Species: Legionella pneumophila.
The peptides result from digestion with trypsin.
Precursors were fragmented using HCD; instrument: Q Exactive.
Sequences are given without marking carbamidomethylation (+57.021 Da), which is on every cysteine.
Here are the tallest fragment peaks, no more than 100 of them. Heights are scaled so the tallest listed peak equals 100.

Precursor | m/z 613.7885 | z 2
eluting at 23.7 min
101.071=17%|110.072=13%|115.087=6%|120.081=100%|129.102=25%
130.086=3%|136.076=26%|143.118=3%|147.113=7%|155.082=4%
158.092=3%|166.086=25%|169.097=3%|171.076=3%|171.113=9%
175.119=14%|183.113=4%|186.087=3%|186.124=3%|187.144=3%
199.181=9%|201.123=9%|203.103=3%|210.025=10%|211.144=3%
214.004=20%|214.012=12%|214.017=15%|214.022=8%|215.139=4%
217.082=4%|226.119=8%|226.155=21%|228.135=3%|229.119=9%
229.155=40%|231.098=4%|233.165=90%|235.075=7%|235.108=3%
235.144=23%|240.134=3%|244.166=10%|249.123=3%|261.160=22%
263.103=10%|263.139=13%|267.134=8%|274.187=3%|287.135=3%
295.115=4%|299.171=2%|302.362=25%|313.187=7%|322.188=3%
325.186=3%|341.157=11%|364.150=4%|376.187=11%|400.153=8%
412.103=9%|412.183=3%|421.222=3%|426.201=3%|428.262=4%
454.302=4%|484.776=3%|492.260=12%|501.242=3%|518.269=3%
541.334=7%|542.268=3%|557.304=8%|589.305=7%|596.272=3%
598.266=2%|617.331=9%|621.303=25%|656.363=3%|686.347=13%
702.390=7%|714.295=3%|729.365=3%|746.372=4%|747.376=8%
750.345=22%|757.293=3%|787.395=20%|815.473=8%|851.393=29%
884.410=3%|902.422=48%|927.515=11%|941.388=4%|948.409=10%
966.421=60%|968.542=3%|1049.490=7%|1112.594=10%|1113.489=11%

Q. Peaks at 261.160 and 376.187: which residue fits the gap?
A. The distance between the peaks is 115.027, which fits the residue mass of aspartate (D), 115.027.

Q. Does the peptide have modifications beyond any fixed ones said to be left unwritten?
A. Yes, the peptide carries oxidation on M8.

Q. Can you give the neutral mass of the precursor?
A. Evaluating 2 × (m/z − 1.00728) gives 1225.562 Da.

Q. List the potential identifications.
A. LFDTEEAM[Oxidation]VR (99%)

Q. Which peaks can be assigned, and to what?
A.
120.081 Imm-F
233.165 a(2)
966.421 y(8)
902.422 y(8)-CH4SO
851.393 y(7)
621.303 y(5)
261.160 b(2)
750.345 y(6)
787.395 y(7)-CH4SO
175.119 y(1)
686.347 y(6)-CH4SO
492.260 y(4)
376.187 b(3)
1113.489 y(9)
948.409 y(8)-H2O
557.304 y(5)-CH4SO
1049.490 y(9)-CH4SO
428.262 y(4)-CH4SO
364.150 internal-FDT
158.092 y(1)-NH3
421.222 y(3)
274.187 y(2)
426.201 y(7) 2+

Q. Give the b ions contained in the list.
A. b2 and b3.

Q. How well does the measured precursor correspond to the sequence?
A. The deviation from the calculated m/z of 613.7897 is -2.0 ppm.

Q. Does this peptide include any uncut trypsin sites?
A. None present.

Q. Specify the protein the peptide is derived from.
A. Chaperone protein ClpB (clpB, A0AAN5PKD1), residues 622 to 631.